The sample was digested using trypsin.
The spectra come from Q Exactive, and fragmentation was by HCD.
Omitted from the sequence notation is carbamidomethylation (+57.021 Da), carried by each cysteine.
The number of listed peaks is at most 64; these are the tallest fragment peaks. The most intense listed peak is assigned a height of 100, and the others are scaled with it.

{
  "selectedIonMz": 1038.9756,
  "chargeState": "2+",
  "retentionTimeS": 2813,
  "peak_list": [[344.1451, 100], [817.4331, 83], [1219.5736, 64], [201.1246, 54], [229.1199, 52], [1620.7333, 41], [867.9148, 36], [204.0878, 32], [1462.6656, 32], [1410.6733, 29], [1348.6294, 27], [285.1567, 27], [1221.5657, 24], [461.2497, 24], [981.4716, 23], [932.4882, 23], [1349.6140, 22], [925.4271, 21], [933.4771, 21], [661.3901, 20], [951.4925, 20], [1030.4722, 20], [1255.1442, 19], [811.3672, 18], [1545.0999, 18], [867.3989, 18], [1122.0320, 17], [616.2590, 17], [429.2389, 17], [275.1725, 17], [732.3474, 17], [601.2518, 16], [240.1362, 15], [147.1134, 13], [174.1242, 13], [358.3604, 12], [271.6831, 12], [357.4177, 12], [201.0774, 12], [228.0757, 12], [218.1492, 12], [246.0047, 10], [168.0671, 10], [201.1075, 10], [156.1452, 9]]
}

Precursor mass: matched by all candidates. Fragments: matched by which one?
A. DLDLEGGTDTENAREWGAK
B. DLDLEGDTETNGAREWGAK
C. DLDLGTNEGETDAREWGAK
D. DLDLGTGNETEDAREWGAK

C, i.e. DLDLGTNEGETDAREWGAK.

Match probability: 0.99
Peak identities: y1 147.1134, y2 218.1492, y3 275.1725, y4 461.2497, y7 817.4331, y11 1219.5736, y12 1348.6294, y13 1462.6656, y15 1620.7333, y16^2 867.3989, y18^2 981.4716, b2 229.1199, b3 344.1451, a2 201.1246, precursor-17^2 1030.4722